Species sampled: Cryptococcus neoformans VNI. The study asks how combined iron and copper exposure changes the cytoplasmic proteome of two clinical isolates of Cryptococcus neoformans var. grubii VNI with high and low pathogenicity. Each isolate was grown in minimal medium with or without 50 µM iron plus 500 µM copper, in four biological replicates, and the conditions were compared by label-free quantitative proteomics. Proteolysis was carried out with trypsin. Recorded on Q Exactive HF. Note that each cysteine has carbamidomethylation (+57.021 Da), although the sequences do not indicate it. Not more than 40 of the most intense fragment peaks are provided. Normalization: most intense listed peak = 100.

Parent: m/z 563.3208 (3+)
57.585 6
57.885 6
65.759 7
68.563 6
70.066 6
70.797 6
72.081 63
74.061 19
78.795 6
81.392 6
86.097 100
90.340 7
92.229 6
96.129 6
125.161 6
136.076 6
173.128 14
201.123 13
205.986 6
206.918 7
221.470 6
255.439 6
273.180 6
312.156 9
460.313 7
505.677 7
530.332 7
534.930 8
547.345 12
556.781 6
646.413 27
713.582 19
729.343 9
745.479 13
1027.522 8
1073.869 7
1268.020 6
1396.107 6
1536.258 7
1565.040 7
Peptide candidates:
1) EDINSVALTVVSSLLK (confidence 90%)
Elemental formula: C74H130N18O26; Theoretical neutral mass: 1686.9404 Da; Mass error: +0.1 ppm; Share of listed intensity explained: 57%; Backbone bonds with an ion: 6 of 15; From protein: Hydroxymethylglutaryl-CoA synthase (CNAG_03311, J9VPZ2); Protein's organism: Cryptococcus neoformans
Labelled peaks: [(72.081, "imm. V"), (74.061, "y1++"), (86.097, "imm. L/I"), (173.128, "int. TV-CO"), (201.123, "int. TV"), (460.313, "y4"), (547.345, "y5"), (646.413, "y6"), (729.343, "b7"), (745.479, "y7")]